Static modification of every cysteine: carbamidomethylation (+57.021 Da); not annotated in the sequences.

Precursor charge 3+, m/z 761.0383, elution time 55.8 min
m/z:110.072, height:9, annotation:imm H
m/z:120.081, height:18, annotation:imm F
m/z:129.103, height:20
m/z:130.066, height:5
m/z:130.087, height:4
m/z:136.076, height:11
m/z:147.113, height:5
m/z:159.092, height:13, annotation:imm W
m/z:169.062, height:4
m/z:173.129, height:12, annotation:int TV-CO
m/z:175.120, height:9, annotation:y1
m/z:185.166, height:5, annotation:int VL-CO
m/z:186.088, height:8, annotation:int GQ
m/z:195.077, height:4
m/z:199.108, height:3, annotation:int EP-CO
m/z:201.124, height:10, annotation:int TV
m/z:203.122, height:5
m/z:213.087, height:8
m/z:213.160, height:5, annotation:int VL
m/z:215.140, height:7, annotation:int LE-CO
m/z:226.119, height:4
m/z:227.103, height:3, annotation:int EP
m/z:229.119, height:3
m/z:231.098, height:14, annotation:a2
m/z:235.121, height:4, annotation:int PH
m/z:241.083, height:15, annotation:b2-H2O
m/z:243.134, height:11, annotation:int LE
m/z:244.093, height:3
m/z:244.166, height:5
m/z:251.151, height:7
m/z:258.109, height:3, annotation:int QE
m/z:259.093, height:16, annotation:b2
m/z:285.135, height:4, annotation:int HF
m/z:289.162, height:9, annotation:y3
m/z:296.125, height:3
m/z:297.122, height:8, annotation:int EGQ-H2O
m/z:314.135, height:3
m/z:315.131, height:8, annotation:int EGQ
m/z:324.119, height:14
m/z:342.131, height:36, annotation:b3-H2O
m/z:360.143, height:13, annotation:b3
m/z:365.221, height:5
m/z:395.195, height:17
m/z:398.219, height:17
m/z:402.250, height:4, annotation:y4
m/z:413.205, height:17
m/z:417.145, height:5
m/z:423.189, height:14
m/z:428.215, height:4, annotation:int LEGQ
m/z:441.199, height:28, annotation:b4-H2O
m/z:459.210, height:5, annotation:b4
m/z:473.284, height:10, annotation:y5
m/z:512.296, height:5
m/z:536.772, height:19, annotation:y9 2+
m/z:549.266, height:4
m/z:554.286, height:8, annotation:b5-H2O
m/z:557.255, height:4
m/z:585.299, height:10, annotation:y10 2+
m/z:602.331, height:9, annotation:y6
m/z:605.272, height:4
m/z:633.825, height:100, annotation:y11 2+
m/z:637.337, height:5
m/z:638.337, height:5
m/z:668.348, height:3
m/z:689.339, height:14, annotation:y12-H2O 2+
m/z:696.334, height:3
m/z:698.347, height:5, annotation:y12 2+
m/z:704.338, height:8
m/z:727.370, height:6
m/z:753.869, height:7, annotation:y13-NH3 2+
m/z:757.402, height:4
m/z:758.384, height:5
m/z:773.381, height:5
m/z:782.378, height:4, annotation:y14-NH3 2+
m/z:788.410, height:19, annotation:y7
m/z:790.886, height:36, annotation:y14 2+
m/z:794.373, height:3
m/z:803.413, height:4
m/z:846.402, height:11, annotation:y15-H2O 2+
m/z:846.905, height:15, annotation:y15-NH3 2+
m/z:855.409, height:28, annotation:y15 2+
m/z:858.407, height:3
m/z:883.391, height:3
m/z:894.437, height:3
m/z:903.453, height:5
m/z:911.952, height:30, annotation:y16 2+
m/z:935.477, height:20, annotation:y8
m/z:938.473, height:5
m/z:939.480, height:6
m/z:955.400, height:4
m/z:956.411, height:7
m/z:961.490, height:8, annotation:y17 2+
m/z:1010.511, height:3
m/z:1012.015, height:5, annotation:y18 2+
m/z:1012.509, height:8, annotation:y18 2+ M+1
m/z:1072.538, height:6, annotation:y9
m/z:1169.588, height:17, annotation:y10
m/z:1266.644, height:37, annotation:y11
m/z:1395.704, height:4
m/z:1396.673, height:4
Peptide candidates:
1. EETVLEGQEPPHFWEALGGR (99%)
Formula: C102H149N27O33 | Calculated monoisotopic mass: 2280.0811 Da | Cleavages seen: 16 of 19 | Organism: Homo sapiens | Neutral mass: 2280.093 Da

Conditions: Sample: Homo sapiens. Precursors were fragmented using HCD.